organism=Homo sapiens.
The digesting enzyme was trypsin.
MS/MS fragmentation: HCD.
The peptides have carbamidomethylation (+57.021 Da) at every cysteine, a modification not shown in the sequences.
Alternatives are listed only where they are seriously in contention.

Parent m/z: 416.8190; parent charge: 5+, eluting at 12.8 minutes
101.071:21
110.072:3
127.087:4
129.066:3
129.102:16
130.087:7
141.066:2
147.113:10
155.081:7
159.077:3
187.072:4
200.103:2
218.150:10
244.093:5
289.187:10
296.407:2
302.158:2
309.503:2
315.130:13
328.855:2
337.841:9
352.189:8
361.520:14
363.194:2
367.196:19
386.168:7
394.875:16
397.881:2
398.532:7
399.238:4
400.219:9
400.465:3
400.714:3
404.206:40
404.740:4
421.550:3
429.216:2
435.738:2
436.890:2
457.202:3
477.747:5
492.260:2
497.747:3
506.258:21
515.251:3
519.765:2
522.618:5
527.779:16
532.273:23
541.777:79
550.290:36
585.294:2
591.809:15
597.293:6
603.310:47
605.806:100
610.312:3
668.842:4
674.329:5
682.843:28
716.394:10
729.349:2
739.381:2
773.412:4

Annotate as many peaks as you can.
147.11 -> y1+ +K, 218.15 -> y2+ +A, 289.19 -> y3+ +A, 532.27 -> y5+ +DQ, 603.31 -> y6+ +A, 302.16 -> y6++, 716.39 -> y7+ +L, 773.41 -> y8+ +G, 435.74 -> y9++ +P, 550.29 -> y16+++, 363.19 -> b6++, 477.75 -> b8++ +TQ, 506.26 -> b9++ +G, 337.84 -> b9+++, 541.78 -> b10++ +A, 361.52 -> b10+++, 605.81 -> b11++ +Q, 404.21 -> b11+++, 682.84 -> b13++ +PG, 739.38 -> b14++ +L, 129.10 -> y1-H2O+, 130.09 -> y1-NH3+, 399.24 -> y4-H2O+, 400.22 -> y4-NH3+, 515.25 -> y5-NH3+, 585.29 -> y6-H2O+, 497.75 -> b9-NH3++, 597.29 -> b11-NH3++, 674.33 -> b13-NH3++, 127.09 -> PG-CO internal, 129.07 -> GA internal, 155.08 -> PG internal, 159.08 -> AD-CO internal, 187.07 -> AD internal, 200.10 -> AQ internal, 244.09 -> DQ internal, 315.13 -> ADQ internal, 386.17 -> ADQA internal, 101.07 -> imm Q, 110.07 -> imm H

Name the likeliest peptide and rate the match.
TRSSRHTQGAQPGLADQAAK [very strong, 99%]